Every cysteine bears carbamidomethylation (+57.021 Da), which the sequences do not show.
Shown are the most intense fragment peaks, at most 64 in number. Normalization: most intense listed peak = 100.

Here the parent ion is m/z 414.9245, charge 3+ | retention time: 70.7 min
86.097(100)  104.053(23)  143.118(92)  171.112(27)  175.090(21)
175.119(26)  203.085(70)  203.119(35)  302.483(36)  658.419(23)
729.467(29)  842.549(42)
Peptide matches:
1) VAMVLAILEKR (very strong, 99%)
Modifications: none
Calculated mass: 1241.7530 Da
Bond coverage: 5 of 10
Order not shown by the fragments: V1-A2, M3-V4, I7-K10
Assignments: [(86.097, "L/I immonium"), (104.053, "M immonium"), (143.118, "a2"), (171.112, "b2"), (175.090, "int AM-CO"), (175.119, "y1"), (203.085, "int AM"), (658.419, "y5"), (729.467, "y6"), (842.549, "y7")]

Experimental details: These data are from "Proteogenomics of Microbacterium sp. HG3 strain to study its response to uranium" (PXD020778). Sample: Microbacterium sp. Sample conditions: strain: HG3. Enzyme: trypsin. Spectra from Q Exactive HF.